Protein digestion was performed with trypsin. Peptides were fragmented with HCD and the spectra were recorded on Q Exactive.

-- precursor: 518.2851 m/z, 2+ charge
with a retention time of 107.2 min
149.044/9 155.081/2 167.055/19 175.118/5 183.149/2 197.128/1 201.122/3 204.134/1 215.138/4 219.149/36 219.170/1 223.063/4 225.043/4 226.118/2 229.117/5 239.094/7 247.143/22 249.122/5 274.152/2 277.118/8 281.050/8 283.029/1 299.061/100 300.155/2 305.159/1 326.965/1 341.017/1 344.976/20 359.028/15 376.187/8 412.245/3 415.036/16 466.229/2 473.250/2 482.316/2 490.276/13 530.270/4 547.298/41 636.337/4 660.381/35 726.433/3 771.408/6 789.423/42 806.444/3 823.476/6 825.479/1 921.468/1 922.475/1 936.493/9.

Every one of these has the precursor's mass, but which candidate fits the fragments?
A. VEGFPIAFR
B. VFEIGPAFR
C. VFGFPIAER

B - VFEIGPAFR.

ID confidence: very high
Identified fragments:
175.118,y1
490.276,y4
547.298,y5
274.152,y5^2
660.381,y6
789.423,y7
936.493,y8
247.143,b2
376.187,b3
305.159,y2-NH3
473.250,y4-NH3
530.270,y5-NH3
771.408,y7-H2O
219.149,a2
155.081,int GP
226.118,int GPA
249.122,int FE-CO
277.118,int FE
300.155,int EIG